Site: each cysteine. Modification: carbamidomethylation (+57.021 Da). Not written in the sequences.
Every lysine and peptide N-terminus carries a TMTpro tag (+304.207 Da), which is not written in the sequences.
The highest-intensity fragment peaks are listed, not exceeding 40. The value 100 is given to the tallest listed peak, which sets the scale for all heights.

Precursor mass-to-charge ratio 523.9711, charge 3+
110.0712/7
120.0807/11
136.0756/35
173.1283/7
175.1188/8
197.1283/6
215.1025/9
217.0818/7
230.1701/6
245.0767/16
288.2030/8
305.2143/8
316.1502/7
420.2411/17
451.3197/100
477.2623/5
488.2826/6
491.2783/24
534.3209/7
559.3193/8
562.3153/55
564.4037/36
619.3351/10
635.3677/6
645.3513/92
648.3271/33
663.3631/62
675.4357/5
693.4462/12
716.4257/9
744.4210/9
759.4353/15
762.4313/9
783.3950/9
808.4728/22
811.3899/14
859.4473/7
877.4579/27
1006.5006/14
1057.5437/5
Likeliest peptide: N(deam)AATVDELK
Match probability: 99%
Runners-up: nothing close
Mods: deamidation on N1
Formula: C56[13C]14H118N12[15N]4O23
Calculated mass: 1568.8907 Da
Error: +0.5 ppm
Matched intensity: 73%
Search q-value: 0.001
From protein: SH3-containing GRB2-like protein 3-interacting protein 1 (Sgip1, P0DJJ3)
Observed mass: 1568.891 Da
Residues whose order the peaks leave open: none
Assigned peaks:
110.0712/7 "unknown"
120.0807/11 "unknown"
136.0756/35 "unknown"
173.1283/7 "unknown"
175.1188/8 "unknown"
197.1283/6 "unknown"
215.1025/9 "VD internal"
217.0818/7 "DE-CO internal"
230.1701/6 "unknown"
245.0767/16 "DE internal"
288.2030/8 "unknown"
305.2143/8 "intact tag"
316.1502/7 "TVD internal"
420.2411/17 "b1+"
451.3197/100 "y1+"
477.2623/5 "unknown"
488.2826/6 "unknown"
491.2783/24 "b2+"
534.3209/7 "a3+"
559.3193/8 "unknown"
562.3153/55 "b3+"
564.4037/36 "y2+"
619.3351/10 "unknown"
635.3677/6 "a4+"
645.3513/92 "b4-H2O+"
648.3271/33 "unknown"
663.3631/62 "b4+"
675.4357/5 "y3-H2O+"
693.4462/12 "y3+"
716.4257/9 "unknown"
744.4210/9 "b5-H2O+"
759.4353/15 "unknown"
762.4313/9 "b5+"
783.3950/9 "unknown"
808.4728/22 "y4+"
811.3899/14 "unknown"
859.4473/7 "b6-H2O+"
877.4579/27 "b6+"
1006.5006/14 "b7+"
1057.5437/5 "unknown"

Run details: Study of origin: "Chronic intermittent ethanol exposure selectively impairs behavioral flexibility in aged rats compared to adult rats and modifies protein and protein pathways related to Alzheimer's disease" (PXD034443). In terms of species, the sample is from Rattus norvegicus. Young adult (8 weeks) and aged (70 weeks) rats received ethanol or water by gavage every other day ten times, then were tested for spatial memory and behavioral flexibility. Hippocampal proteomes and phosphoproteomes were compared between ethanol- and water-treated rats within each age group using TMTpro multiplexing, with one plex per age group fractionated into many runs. Recorded for this sample: material: hippocampus; time: young adult (8 weeks old at start); tmt mix: ethanol gavage and water gavage rats; fraction: 15. Cleavage enzyme: trypsin. The spectra were recorded on Q Exactive HF.